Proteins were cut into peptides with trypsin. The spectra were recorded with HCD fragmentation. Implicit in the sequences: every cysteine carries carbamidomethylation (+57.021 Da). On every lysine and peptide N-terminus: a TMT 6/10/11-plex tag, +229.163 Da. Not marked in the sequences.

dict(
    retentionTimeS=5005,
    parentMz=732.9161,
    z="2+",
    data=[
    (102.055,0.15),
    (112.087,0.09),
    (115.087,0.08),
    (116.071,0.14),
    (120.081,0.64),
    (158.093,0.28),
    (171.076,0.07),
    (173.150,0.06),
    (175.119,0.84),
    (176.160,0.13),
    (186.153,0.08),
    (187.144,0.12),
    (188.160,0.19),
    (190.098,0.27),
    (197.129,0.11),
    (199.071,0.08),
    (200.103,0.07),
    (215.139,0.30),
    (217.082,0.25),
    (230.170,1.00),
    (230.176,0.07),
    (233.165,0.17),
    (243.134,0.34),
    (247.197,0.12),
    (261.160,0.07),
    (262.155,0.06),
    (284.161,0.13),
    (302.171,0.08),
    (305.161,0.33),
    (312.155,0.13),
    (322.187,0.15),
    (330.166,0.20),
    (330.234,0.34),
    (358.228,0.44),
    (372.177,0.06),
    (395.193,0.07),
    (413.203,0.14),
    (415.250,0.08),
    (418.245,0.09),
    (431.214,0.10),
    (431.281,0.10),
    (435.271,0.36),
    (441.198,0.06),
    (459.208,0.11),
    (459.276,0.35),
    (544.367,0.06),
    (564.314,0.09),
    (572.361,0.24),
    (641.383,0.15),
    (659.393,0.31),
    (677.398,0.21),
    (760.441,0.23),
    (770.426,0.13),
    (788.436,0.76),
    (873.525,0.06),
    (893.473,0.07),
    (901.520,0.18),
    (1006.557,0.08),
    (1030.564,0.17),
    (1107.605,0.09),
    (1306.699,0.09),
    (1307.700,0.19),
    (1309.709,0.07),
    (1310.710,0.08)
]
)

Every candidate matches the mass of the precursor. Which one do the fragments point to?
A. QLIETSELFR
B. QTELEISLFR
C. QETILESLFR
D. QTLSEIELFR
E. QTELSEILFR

D; QTLSEIELFR.

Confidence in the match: 0.99
Assigned peaks: 102.055 [Imm-E] | 112.087 [Imm-R-NH3] | 120.081 [Imm-F] | 158.093 [y1-NH3] | 175.119 [y1] | 187.144 [int(TL-CO)] | 197.129 [int(TL-H2O)] | 199.071 [int(SE-H2O)] | 215.139 [int(TL)] | 217.082 [int(SE)] | 230.170 [intact tag] | 233.165 [int(LF-CO)] | 243.134 [int(EI)] | 261.160 [int(LF)] | 284.161 [int(TLS-H2O)] | 302.171 [int(TLS)] | 305.161 [y2-NH3] | 312.155 [int(LSE-H2O)] | 322.187 [y2] | 330.166 [int(LSE)] | 330.234 [a1] | 358.228 [b1] | 372.177 [int(EIE)] | 418.245 [y3-NH3] | 431.214 [int(TLSE)] | 431.281 [a2] | 435.271 [y3] | 459.208 [int(SEIE)] | 459.276 [b2] | 544.367 [a3] | 564.314 [y4] | 572.361 [b3] | 641.383 [b4-H2O] | 659.393 [b4] | 677.398 [y5] | 760.441 [a5] | 770.426 [b5-H2O] | 788.436 [b5] | 873.525 [a6] | 893.473 [y7] | 901.520 [b6] | 1006.557 [y8] | 1030.564 [b7] | 1107.605 [y9]